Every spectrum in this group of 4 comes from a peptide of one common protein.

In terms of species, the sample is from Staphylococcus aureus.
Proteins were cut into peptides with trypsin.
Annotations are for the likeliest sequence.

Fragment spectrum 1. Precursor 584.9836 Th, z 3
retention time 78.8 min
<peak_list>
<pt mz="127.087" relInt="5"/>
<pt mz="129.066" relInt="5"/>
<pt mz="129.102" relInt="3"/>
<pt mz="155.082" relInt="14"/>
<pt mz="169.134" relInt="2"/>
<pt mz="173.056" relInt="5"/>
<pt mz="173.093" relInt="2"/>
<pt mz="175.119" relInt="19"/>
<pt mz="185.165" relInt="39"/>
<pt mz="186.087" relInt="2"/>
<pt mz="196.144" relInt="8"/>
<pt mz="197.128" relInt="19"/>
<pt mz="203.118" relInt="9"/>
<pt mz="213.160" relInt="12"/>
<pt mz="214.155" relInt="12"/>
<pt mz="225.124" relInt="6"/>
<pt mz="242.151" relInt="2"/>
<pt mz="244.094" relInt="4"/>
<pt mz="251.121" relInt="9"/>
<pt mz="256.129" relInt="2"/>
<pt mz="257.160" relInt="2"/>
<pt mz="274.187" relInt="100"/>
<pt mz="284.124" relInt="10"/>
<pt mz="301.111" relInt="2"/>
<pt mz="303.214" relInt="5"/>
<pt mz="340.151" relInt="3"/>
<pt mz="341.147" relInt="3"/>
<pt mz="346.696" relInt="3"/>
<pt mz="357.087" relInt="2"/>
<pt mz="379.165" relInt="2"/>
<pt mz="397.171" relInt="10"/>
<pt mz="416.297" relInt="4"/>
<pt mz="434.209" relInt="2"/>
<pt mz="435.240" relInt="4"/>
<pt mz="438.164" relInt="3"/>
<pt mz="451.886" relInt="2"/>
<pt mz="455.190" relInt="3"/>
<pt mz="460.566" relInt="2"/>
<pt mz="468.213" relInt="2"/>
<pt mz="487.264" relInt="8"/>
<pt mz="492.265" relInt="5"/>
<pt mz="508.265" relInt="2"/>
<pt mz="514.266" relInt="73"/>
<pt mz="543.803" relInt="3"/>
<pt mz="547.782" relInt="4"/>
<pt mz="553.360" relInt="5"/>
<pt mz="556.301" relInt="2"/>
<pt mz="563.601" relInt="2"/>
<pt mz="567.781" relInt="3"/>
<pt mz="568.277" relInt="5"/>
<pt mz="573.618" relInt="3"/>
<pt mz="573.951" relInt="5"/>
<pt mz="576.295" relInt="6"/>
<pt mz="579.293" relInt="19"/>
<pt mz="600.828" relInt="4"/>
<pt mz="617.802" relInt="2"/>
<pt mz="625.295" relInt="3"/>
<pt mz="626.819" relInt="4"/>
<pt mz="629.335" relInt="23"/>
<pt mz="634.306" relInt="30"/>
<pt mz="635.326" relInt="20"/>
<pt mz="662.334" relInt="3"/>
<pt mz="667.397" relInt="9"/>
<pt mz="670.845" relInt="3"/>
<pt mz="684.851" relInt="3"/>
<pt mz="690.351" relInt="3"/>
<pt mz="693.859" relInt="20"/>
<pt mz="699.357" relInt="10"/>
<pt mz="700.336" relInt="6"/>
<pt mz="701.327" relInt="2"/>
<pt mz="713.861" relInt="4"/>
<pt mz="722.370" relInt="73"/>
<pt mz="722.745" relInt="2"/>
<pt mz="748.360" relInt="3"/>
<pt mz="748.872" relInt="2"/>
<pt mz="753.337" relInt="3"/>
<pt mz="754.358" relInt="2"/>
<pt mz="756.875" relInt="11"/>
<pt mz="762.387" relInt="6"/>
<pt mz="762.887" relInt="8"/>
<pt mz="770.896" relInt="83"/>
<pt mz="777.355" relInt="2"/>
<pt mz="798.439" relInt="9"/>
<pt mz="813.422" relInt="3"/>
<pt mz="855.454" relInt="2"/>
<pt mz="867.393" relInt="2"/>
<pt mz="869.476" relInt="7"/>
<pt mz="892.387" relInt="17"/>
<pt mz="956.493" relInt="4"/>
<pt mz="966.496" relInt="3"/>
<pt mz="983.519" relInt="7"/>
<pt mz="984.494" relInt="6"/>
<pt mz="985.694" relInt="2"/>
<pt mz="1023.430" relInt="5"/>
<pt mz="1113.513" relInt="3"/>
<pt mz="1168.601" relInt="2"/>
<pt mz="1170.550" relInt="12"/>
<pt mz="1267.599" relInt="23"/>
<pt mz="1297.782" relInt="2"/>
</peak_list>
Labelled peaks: 127.087 (int PG-CO), 155.082 (int PG), 169.134 (int VP-CO), 175.119 (y1+), 185.165 (a2+), 197.128 (int VP), 213.160 (b2+), 244.094 (int GEG), 257.160 (y2-NH3+), 274.187 (y2+), 284.124 (int PGE), 341.147 (int PGEG), 455.190 (int PGEGN), 487.264 (y8++), 514.266 (y14+++), 543.803 (y9++), 568.277 (int PGEGNI), 600.828 (y10++), 629.335 (y11++), 684.851 (y12-H2O++), 693.859 (y12++), 713.861 (y13-NH3++), 722.370 (y13++), 762.387 (y14-NH3++), 762.887 (y14-NH3++ isotope), 770.896 (y14++), 956.493 (y8-NH3+)
Interpretation: LVPGEGNITVNNRDVR
Conf.: 99%
Next best: none
Likely interfering peptide: FMDDEVVC[Carbamidomethyl]R, charge 2, m/z 585.75; its peaks: 662.334 (y5+), 777.355 (y6+), 892.387 (y7+), 1023.430 (y8+)

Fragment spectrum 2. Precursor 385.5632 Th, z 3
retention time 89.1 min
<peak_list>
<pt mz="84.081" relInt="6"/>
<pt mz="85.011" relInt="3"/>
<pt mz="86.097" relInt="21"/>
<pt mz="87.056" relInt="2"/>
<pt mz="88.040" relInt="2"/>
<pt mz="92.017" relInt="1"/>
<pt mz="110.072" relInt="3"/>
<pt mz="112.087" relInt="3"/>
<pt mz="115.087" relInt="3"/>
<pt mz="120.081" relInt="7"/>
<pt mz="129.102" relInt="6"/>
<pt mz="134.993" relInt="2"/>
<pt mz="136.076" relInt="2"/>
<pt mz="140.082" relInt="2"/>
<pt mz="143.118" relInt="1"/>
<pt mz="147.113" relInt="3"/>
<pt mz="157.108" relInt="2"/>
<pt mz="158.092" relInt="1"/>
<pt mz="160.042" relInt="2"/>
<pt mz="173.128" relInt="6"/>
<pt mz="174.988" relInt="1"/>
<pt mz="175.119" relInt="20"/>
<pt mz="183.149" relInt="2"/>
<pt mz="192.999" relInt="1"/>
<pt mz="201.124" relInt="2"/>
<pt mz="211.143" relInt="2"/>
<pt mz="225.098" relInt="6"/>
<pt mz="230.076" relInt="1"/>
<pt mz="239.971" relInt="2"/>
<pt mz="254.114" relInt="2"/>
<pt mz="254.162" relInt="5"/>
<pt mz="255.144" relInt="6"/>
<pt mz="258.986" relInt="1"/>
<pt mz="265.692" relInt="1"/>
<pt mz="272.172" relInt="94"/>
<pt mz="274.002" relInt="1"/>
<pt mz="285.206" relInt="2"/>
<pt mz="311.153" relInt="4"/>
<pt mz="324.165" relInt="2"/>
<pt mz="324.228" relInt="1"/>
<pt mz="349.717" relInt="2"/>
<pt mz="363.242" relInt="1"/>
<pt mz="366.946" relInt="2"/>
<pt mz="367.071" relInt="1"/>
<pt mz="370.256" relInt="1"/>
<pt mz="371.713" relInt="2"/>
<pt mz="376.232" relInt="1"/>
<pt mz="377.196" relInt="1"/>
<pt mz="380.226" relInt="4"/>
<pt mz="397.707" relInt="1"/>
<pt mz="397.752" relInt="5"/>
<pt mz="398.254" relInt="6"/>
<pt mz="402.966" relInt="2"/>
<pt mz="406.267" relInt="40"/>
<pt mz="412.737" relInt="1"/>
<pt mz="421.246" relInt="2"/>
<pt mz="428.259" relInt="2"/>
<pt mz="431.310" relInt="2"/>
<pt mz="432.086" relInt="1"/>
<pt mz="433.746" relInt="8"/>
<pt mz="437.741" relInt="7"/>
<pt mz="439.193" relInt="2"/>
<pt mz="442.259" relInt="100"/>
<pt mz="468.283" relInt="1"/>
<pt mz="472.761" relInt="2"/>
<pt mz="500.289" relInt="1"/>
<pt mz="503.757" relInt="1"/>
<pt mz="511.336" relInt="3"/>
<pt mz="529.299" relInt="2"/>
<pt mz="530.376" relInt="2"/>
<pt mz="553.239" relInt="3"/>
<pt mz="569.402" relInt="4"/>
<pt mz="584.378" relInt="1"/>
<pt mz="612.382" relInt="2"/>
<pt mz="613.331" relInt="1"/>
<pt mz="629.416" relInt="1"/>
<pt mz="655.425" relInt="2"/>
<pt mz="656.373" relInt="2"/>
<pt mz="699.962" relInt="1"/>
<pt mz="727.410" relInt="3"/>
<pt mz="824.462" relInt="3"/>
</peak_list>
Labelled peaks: 86.097 (Imm-L/I), 88.040 (Imm-D), 112.087 (Imm-R-NH3), 157.108 (y1-H2O+), 158.092 (y1-NH3+), 175.119 (y1+), 254.162 (y2-H2O+), 255.144 (y2-NH3+), 272.172 (y2+), 370.256 (a4+), 376.232 (b7-NH3++), 398.254 (b4+), 433.746 (b8-NH3++), 442.259 (b8++), 511.336 (b5+), 612.382 (b6+)
Interpretation: RAGLLTRDPR
Conf.: 98%
Next best: none

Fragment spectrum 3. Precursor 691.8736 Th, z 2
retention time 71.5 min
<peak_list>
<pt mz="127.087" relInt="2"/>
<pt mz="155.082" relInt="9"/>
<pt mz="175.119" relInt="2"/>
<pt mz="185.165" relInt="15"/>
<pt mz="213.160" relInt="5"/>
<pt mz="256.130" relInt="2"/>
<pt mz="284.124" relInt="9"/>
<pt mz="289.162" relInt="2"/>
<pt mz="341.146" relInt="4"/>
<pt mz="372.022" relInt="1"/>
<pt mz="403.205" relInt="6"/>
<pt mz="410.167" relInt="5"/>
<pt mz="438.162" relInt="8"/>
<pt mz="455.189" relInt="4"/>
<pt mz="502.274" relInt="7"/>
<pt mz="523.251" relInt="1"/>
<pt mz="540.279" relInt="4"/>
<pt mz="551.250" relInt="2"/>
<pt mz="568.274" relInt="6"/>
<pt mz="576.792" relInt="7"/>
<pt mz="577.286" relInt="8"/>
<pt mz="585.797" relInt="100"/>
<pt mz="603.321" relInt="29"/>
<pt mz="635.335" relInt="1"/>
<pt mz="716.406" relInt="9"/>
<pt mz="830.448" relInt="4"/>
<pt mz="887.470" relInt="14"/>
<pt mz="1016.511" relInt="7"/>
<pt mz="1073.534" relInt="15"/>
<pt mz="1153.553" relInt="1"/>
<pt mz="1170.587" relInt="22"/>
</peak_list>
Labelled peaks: 127.087 (int PG-CO), 155.082 (int PG), 175.119 (y1+), 185.165 (a2+), 213.160 (b2+), 284.124 (int PGE), 289.162 (y2+), 341.146 (int PGEG), 403.205 (y3+), 455.189 (int PGEGN), 502.274 (y4+), 568.274 (int PGEGNI), 576.792 (y11-H2O++), 577.286 (y11-NH3++), 585.797 (y11++), 603.321 (y5+), 635.335 (y12++), 716.406 (y6+), 830.448 (y7+), 887.470 (y8+), 1016.511 (y9+), 1073.534 (y10+), 1153.553 (y11-NH3+), 1170.587 (y11+)
Interpretation: LVPGEGNITVNNR
Conf.: 99%
Next best: none

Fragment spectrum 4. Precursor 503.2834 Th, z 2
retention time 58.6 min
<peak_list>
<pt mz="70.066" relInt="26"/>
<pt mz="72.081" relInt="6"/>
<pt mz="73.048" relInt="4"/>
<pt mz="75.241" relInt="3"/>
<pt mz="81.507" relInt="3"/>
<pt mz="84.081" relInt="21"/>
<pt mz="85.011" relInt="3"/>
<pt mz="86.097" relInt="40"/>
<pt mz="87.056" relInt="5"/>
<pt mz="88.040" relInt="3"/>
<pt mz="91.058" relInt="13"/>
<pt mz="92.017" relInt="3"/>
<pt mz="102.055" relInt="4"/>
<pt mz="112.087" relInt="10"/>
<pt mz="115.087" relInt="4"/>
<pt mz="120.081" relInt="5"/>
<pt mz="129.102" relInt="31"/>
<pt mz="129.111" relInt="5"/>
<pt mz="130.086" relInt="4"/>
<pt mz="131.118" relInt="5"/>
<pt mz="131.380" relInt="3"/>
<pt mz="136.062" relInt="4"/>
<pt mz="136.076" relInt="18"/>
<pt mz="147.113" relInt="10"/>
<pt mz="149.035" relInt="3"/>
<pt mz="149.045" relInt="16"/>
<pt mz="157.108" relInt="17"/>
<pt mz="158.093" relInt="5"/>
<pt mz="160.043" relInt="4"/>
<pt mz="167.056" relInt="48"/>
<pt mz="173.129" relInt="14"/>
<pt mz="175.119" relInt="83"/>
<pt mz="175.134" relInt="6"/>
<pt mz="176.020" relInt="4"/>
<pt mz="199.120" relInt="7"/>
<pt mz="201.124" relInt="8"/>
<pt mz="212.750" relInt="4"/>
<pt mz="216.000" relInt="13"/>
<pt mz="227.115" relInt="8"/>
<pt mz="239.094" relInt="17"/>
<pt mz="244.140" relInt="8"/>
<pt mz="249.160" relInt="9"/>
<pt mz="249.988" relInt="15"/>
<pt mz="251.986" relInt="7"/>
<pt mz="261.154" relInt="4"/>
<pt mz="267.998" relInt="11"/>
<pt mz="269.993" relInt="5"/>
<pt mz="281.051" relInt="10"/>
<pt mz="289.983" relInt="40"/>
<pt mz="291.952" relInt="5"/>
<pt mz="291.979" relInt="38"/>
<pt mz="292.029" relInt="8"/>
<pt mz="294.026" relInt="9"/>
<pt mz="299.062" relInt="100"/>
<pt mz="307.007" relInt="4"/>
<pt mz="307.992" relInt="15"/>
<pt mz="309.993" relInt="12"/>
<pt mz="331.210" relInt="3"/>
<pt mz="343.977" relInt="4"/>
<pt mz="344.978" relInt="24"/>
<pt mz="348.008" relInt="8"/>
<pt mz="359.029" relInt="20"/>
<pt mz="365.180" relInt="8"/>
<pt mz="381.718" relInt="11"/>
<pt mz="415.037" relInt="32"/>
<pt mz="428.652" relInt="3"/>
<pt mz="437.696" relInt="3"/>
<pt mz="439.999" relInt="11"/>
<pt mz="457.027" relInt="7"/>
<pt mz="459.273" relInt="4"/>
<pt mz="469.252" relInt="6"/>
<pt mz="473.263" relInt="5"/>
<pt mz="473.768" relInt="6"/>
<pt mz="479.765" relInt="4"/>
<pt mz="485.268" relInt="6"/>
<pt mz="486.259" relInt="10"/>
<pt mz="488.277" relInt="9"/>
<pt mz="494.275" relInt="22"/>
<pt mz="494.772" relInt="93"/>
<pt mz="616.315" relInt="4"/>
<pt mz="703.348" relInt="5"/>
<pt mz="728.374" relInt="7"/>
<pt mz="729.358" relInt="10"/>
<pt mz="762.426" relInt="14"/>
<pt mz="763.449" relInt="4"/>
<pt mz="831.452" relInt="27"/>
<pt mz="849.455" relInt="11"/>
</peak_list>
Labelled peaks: 70.066 (Imm-P), 84.081 (Imm-K-NH3), 112.087 (Imm-R-NH3), 120.081 (Imm-F), 129.111 (a1+), 157.108 (y1-H2O+), 158.093 (y1-NH3+), 175.119 (y1+), 227.115 (b2-NH3+), 244.140 (b2+), 381.718 (y6++), 469.252 (b4+), 494.275 (parent-H2O++), 494.772 (parent-NH3++), 616.315 (b5+), 703.348 (b6+), 762.426 (y6+), 831.452 (b7+), 849.455 (y7+)
Interpretation: RSPQFSKR
Conf.: 99%
Next best: none

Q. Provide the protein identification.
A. Small ribosomal subunit protein uS9 (rpsI, P66645).

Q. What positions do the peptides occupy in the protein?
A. LVPGEGNITVNNR (21-33), LVPGEGNITVNNRDVR (21-36), RAGLLTRDPR (100-109), RSPQFSKR (123-130).

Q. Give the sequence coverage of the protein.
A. Covered: 34 of 130 residues = 26%.